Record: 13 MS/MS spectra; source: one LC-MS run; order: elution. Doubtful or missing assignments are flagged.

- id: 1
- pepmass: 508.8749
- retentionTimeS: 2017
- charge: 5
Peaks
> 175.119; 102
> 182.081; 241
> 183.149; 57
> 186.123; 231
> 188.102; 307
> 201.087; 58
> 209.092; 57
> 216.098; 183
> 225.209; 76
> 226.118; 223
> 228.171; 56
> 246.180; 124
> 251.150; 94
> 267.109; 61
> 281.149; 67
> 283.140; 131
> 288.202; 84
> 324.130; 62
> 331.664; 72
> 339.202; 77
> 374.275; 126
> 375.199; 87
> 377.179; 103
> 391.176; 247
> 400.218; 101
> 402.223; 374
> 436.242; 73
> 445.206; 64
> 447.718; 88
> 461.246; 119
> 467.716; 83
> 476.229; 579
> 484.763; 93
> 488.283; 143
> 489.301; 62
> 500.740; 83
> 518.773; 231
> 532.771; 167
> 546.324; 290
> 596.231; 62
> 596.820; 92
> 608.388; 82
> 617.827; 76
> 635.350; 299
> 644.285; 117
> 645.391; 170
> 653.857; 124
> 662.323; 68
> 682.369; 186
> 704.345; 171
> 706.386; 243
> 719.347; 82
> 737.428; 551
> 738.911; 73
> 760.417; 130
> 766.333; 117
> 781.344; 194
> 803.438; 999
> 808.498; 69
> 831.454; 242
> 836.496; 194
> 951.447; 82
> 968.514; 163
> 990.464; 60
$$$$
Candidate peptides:
  [Carbamidomethyl]-KAEEEHLGILGPQLHADVGDKVK (0.75)
  K[Carbamidomethyl]AEEEHLGILGPQLHADVGDKVK (0.15)
Same sequence; the site is what is uncertain.
From protein: Ceruloplasmin (CP, P00450)
What each peak is, taking the likeliest candidate:
mz,ion
186.123,b1
228.171,y2-H2O
246.180,y2
283.140,internal GPQ
324.130,internal HAD
339.202,internal PQL
374.275,y3
391.176,b6^2
400.218,internal VGDK
436.242,y12^3
447.718,b7^2
467.716,b8-NH3^2
476.229,b8^2
484.763,y9^2
489.301,y4
532.771,b9^2
546.324,y5
596.820,y11-NH3^2
617.827,b11^2
644.285,b5
645.391,y6
653.857,y12^2
662.323,internal PQLHAD
682.369,y13^2
738.911,y14^2
760.417,y7
781.344,b6
831.454,y8
951.447,b8
968.514,y9

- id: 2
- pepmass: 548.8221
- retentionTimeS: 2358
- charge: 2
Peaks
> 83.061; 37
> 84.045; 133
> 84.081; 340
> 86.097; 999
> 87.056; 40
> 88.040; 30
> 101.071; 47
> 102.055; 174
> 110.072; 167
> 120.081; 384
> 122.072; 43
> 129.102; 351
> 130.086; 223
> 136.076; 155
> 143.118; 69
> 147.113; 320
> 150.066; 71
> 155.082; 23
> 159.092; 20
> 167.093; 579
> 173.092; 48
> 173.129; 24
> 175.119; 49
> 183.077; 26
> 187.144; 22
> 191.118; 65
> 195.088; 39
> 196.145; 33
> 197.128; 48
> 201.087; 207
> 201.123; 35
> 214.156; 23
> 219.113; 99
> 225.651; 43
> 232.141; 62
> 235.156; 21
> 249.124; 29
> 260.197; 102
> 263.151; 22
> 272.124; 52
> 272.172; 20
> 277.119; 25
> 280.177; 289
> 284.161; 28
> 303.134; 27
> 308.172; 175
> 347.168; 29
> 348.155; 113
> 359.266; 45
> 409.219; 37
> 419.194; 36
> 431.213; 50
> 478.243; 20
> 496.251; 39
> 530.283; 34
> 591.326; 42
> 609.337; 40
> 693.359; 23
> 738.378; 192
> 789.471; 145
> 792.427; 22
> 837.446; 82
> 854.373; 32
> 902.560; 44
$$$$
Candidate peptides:
  [Carbamidomethyl]-HITSLEVIK (0.70)
  H[Carbamidomethyl]ITSLEVIK (0.20)
Same sequence; the site is what is uncertain.
What each peak is, taking the likeliest candidate:
mz,ion
84.045,Imm-E-H2O
84.081,Imm-K-NH3
86.097,Imm-L/I
102.055,Imm-E
110.072,Imm-H
129.102,y1-H2O
130.086,y1-NH3
147.113,y1
167.093,a1
173.129,internal SL-CO
195.088,b1
201.123,internal SL
260.197,y2
280.177,a2
308.172,b2
359.266,y3
409.219,b3
431.213,internal TSLE
478.243,b4-H2O
496.251,b4
591.326,b5-H2O
609.337,b5
738.378,b6
789.471,y7
837.446,b7
902.560,y8

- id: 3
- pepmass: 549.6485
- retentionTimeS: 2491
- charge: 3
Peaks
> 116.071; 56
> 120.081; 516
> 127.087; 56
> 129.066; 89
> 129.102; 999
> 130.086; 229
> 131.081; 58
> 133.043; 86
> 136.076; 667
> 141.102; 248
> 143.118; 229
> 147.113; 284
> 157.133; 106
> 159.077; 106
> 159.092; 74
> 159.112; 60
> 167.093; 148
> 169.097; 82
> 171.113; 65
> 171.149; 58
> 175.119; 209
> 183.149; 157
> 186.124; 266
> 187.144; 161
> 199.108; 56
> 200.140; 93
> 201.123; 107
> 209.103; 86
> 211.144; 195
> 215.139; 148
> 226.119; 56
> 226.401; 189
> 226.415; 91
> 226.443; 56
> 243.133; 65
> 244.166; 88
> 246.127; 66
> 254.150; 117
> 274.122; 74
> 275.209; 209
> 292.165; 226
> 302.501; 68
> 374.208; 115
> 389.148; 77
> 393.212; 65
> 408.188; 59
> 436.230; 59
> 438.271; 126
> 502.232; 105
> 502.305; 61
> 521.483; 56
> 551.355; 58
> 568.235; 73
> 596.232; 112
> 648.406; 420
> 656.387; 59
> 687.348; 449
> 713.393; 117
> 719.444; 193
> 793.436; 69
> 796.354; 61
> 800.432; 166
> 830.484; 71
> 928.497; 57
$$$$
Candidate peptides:
  [Carbamidomethyl]-KIC[Carbamidomethyl]LDLQAPLYKK (0.45)
  K[Carbamidomethyl]IC[Carbamidomethyl]LDLQAPLYKK (0.30)
Same sequence; the site is what is uncertain.
What each peak is, taking the likeliest candidate:
mz,ion
129.102,y1-H2O
130.086,y1-NH3
133.043,Imm-C(cam)
136.076,Imm-Y
141.102,b2-H2O^2
147.113,y1
186.124,b1
275.209,y2
374.208,internal PLY
389.148,internal C[Carbamidomethyl]LD
438.271,y3
502.232,internal IC[Carbamidomethyl]LD
502.305,internal PLYK
551.355,y4
648.406,y5
687.348,b5
719.444,y6
800.432,b6
830.484,y7-NH3
928.497,b7

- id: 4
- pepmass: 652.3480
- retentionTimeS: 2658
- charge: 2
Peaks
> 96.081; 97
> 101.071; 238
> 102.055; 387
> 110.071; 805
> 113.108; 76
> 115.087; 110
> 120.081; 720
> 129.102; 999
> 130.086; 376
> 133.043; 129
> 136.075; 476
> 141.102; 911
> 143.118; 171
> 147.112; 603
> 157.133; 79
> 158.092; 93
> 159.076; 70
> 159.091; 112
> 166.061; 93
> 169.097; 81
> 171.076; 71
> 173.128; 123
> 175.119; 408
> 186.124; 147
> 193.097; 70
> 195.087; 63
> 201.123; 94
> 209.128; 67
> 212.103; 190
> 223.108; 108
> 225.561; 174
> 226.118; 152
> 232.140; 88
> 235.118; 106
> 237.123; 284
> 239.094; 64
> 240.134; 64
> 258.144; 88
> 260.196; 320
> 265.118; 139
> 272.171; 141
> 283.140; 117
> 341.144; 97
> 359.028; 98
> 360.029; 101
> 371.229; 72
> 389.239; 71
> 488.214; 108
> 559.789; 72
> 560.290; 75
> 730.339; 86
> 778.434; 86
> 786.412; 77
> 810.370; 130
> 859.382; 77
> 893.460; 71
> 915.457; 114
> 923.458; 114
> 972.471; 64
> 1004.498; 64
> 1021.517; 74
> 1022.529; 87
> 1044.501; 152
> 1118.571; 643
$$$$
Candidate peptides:
  K[Carbamidomethyl]PQDFLEELK (0.50)
  [Carbamidomethyl]-KPQDFLEELK (0.40)
Same sequence; the site is what is uncertain.
From protein: Thrombospondin-4 (THBS4, P35443)
What each peak is, taking the likeliest candidate:
mz,ion
101.071,Imm-Q
102.055,Imm-E
120.081,Imm-F
129.102,y1-H2O
130.086,y1-NH3
147.112,y1
260.196,y2
341.144,internal PQD
371.229,y3-H2O
389.239,y3
488.214,internal PQDF
559.789,y9^2
560.290,y9^2 M+1
730.339,internal PQDFLE
778.434,y6
786.412,b6
893.460,y7
915.457,b7
1004.498,y8-NH3
1021.517,y8
1022.529,y8 M+1
1044.501,b8
1118.571,y9

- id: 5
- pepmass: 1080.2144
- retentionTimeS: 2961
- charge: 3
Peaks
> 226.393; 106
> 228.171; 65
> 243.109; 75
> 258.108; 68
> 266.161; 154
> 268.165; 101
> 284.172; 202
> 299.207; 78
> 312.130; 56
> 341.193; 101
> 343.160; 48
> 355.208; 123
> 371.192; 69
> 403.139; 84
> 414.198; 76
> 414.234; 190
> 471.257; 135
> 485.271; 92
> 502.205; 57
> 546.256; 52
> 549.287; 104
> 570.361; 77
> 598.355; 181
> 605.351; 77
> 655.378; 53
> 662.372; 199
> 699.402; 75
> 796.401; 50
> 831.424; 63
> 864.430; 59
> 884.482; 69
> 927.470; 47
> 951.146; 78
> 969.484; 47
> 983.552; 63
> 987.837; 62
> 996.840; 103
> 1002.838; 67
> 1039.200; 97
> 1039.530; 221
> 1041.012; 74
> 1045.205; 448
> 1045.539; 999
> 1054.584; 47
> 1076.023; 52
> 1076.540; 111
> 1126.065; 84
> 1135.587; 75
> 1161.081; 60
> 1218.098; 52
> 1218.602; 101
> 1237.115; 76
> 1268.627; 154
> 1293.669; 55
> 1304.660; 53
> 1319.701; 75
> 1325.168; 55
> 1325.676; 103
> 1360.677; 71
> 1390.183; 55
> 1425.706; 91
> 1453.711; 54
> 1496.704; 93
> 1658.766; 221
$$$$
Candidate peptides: unidentified

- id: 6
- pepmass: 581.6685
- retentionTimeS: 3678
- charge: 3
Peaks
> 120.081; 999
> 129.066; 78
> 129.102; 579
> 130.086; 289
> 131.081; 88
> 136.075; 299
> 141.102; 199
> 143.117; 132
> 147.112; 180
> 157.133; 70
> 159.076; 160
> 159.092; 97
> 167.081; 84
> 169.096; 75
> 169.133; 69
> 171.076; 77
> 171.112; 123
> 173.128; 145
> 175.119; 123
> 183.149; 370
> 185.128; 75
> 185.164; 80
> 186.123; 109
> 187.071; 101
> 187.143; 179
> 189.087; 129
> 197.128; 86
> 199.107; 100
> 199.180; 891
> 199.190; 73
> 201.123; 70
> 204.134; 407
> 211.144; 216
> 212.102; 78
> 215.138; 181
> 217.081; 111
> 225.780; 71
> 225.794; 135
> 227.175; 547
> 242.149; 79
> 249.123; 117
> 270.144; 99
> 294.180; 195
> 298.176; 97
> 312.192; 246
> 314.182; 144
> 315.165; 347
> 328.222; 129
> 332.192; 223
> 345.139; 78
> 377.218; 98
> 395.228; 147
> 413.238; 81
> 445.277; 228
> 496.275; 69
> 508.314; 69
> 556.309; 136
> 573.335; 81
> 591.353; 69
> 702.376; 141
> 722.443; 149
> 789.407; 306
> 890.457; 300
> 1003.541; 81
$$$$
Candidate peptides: unidentified

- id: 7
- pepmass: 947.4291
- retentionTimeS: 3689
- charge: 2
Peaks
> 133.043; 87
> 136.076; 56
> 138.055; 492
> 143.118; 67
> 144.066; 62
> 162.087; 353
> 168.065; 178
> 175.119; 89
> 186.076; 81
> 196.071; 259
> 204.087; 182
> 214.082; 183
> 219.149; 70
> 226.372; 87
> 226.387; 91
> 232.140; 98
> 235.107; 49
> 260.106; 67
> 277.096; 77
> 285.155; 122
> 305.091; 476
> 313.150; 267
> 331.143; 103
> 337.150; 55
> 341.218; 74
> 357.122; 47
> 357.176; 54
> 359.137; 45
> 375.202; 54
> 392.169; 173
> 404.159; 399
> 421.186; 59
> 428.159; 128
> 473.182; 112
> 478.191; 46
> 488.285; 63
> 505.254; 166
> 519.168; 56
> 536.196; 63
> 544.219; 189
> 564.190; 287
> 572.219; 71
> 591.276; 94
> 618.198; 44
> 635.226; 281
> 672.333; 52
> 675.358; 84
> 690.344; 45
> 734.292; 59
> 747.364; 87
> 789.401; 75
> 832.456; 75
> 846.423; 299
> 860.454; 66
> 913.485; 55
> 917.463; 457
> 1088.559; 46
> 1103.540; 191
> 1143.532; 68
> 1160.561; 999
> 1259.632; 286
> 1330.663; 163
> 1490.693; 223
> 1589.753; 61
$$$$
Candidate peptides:
  [Carbamidomethyl]-SC[Carbamidomethyl]VC[Carbamidomethyl]AVGWAGNGILC[Carbamidomethyl]GR (0.85)
From protein: Cartilage oligomeric matrix protein (COMP, P49747)
What each peak is:
mz,ion
133.043,Imm-C(cam)
175.119,y1
232.140,y2
260.106,internal C[Carbamidomethyl]V
277.096,a2
285.155,internal NGI
305.091,b2
331.143,internal VC[Carbamidomethyl]A
392.169,y3
404.159,b3
505.254,y4
536.196,a4
564.190,b4
635.226,b5
675.358,y6
734.292,b6
789.401,y7
846.423,y8
917.463,y9
1103.540,y10
1143.532,y11-NH3
1160.561,y11
1259.632,y12
1330.663,y13
1490.693,y14
1589.753,y15

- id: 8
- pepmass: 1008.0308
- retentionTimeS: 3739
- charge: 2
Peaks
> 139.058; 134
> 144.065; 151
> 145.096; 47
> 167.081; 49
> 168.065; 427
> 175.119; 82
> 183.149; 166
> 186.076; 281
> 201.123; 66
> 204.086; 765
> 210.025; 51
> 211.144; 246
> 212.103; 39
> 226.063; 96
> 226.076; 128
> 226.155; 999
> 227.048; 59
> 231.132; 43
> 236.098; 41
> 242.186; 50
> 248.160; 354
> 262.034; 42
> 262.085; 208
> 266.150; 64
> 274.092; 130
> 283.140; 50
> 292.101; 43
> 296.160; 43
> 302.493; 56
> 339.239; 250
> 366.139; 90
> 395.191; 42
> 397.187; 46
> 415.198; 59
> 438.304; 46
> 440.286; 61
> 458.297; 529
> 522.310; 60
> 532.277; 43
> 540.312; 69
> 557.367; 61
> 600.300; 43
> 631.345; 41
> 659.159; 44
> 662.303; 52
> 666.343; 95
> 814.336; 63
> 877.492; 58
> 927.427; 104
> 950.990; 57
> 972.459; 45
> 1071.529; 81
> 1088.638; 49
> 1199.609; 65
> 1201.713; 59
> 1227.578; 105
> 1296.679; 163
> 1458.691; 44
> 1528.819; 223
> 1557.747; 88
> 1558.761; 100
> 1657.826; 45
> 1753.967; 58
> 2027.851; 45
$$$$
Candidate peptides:
  TC[Carbamidomethyl]PKPDDLPFSTVVPLKT (0.90)
From protein: Beta-2-glycoprotein 1 (APOH, P02749)
What each peak is:
mz,ion
231.132,y2-NH3
248.160,y2
262.085,b2
339.239,internal PLK
438.304,internal VPLK
440.286,y4-H2O
458.297,y4
532.277,internal PFSTV
557.367,y5
631.345,internal PFSTVV
666.343,internal PKPDDL
814.336,b7
877.492,y16^2
927.427,b8
1088.638,y10
1201.713,y11
1458.691,b13
1528.819,y14
1557.747,b14
1558.761,b14 M+1
1753.967,y16

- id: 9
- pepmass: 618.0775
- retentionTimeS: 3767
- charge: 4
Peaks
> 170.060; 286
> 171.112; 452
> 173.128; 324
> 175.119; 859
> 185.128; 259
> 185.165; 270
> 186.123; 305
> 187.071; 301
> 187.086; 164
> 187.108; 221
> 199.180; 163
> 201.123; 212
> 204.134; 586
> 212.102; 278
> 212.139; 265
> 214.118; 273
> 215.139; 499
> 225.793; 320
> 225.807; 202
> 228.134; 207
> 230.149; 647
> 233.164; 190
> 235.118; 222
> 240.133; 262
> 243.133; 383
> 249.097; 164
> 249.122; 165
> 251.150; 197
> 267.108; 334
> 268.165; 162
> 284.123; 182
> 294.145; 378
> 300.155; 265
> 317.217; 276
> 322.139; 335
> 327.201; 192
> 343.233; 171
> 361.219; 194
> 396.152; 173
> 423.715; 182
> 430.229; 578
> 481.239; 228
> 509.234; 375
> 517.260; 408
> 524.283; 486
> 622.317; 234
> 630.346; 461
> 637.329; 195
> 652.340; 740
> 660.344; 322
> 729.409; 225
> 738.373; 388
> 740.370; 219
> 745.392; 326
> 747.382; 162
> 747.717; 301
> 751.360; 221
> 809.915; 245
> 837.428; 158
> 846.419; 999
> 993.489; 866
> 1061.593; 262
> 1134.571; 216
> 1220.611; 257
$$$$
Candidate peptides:
  TKLEEHLEGIVNIFH[Carbamidomethyl]QYSVR (0.90)
From protein: Protein S100-A12 (S100A12, P80511)
What each peak is:
mz,ion
175.119,y1
212.139,b2-H2O
230.149,b2
300.155,internal LEG
327.201,internal IVN
343.233,b3
361.219,y3
396.152,internal EEH
423.715,y6^2
509.234,internal LEEH
524.283,y4
652.340,y5
660.344,y10^2
738.373,b6
745.392,y12^2
747.382,y18^3
747.717,y18^3 M+1
809.915,y13^2
846.419,y6
993.489,y7
1220.611,y9

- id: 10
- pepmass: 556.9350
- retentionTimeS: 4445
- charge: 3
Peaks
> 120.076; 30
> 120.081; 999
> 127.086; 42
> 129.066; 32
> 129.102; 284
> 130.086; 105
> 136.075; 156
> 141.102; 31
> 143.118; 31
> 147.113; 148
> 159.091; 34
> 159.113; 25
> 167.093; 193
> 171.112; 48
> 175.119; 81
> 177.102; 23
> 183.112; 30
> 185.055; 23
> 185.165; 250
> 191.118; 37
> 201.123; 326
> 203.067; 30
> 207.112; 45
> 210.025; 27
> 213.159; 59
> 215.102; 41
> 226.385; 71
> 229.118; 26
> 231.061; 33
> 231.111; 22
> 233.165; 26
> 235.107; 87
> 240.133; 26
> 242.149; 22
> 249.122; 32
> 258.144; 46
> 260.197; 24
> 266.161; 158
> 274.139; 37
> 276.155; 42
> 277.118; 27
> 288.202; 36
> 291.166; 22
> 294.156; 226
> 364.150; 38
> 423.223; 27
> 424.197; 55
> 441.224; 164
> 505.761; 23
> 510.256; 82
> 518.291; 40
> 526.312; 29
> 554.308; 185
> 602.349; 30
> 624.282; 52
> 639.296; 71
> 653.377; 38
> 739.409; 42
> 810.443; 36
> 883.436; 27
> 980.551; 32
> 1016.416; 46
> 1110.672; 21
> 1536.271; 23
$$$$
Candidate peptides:
  [Carbamidomethyl]-HVFIVDDFESFEK (0.65)
  H[Carbamidomethyl]VFIVDDFESFEK (0.10)
Same sequence; the site is what is uncertain.
What each peak is, taking the likeliest candidate:
mz,ion
120.081,Imm-F
129.102,y1-H2O
130.086,y1-NH3
147.113,y1
167.093,a1
185.165,internal IV-CO
203.067,internal DD-CO
207.112,internal SF-CO
213.159,internal IV
215.102,internal VD
231.061,internal DD
235.107,internal SF
249.122,internal FE-CO
258.144,y2-H2O
266.161,a2
276.155,y2
277.118,internal FE
294.156,b2
364.150,internal FES
423.223,y3
441.224,b3
510.256,y4
526.312,a4
554.308,b4
639.296,y5
653.377,b5
883.436,b7
1016.416,y8

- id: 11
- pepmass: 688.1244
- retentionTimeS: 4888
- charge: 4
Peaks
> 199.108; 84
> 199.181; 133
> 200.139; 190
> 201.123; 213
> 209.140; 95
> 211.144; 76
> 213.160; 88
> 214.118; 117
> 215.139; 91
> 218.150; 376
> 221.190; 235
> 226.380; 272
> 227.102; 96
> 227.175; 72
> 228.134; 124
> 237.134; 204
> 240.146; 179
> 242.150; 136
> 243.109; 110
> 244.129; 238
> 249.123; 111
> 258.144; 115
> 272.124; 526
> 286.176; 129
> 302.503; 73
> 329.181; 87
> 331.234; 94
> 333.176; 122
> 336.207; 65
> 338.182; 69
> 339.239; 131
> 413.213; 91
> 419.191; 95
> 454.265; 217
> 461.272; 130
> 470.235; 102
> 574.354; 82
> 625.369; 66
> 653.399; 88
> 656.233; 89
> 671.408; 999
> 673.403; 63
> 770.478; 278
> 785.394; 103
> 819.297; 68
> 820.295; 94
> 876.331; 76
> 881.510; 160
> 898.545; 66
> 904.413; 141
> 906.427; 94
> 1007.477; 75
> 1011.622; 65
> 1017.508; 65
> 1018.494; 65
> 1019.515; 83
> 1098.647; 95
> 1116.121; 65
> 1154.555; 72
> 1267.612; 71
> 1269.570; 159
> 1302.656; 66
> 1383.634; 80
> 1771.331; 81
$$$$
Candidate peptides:
  [Carbamidomethyl]-VDFTLSSERDFALLSLQVPLKDAK (0.40)
What each peak is:
mz,ion
199.181,internal LL-CO
200.139,y2-H2O
201.123,y2-NH3
211.144,internal PL
215.139,internal TL
218.150,y2
227.175,internal LL
228.134,internal QV
242.150,internal LQ
244.129,a2
249.123,internal FT
272.124,b2
329.181,internal SLQ
333.176,y3
336.207,y6^2
339.239,internal PLK
419.191,b3
454.265,internal PLKD
461.272,y4
574.354,y5
653.399,y6-H2O
671.408,y6
770.478,y7
881.510,y8-NH3
1011.622,y9
1098.647,y10

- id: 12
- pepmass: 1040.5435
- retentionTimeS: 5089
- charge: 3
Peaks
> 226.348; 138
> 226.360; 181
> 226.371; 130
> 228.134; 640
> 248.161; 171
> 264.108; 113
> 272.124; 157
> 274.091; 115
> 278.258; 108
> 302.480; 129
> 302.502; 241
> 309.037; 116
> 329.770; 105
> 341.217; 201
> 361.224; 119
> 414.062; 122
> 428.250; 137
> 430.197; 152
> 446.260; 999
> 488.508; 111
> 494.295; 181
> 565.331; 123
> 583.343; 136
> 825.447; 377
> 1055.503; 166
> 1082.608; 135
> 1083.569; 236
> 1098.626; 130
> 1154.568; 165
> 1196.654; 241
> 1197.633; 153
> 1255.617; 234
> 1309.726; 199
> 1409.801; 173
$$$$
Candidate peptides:
  NIILEEGK[Carbamidomethyl]EILVGDVGQTVDDPYATFVK (0.15)
  NIILEE[Carbamidomethyl]GKEILVGDVGQTVDDPYATFVK (0.10)
  NIILEEGKE[Carbamidomethyl]ILVGDVGQTVDDPYATFVK (0.10)
Same sequence; the site is what is uncertain.
What each peak is, taking the likeliest candidate:
mz,ion
228.134,b2
272.124,internal VGD
341.217,b3
428.250,internal K[Carbamidomethyl]EI
494.295,y4
565.331,y5
583.343,b5
825.447,y7
1055.503,y9
1083.569,b9
1154.568,y10
1196.654,b10
1255.617,y11
1309.726,b11

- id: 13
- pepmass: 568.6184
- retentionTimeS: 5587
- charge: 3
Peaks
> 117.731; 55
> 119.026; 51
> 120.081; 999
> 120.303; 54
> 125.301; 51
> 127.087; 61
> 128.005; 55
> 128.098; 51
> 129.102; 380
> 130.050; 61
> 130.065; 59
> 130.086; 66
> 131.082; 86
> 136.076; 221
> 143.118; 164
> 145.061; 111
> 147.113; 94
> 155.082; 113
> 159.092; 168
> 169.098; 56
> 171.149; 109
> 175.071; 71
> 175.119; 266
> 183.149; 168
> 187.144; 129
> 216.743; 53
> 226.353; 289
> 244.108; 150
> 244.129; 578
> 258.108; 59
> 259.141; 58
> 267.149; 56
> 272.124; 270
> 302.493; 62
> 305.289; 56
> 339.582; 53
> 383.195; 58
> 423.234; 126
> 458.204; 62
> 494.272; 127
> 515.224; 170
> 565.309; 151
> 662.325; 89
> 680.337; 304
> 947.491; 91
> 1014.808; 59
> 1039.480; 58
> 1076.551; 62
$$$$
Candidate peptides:
  [Carbamidomethyl]-DVWGIEGPIDAAFTR (0.70)
What each peak is:
mz,ion
120.081,Imm-F
127.087,internal GP-CO
145.061,a1
155.082,internal GP
159.092,Imm-W
175.119,y1
244.108,internal WG
244.129,a2
258.108,internal DAA
259.141,y2-NH3
272.124,b2
383.195,internal GPID
423.234,y3
458.204,b3
494.272,y4
515.224,b4
565.309,y5
662.325,y6-H2O
680.337,y6
947.491,y9

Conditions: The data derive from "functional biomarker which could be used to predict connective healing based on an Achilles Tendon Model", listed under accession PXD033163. The sample under study is from Homo sapiens. Tendon biopsies from patients with acute Achilles tendon rupture taken during surgical repair were profiled by label-free proteomics to find proteins prognostic of good versus poor 1-year patient-reported and functional outcome. The candidate eEF2 was then studied by gene silencing in fibroblasts. The digest was prepared with trypsin. Fragmentation = HCD.